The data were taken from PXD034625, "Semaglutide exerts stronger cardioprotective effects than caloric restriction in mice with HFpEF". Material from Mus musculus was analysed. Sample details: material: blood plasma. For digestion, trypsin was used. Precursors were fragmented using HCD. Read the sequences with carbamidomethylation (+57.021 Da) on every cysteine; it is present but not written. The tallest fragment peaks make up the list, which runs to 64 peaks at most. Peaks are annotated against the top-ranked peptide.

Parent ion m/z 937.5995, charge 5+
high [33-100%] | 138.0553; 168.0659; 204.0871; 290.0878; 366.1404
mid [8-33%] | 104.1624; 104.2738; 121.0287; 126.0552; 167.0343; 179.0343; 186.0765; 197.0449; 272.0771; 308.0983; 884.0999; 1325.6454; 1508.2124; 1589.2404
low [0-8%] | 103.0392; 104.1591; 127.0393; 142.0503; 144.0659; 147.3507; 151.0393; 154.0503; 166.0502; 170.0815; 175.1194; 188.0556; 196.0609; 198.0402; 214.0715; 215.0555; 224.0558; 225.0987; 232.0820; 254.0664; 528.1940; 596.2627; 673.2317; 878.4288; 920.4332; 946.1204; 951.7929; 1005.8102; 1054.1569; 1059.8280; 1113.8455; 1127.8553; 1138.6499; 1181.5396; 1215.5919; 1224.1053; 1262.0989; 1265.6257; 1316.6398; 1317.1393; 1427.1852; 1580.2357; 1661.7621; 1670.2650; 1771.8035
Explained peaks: none made
Peptide: no reliable match
Precursor neutral mass: 4682.961 Da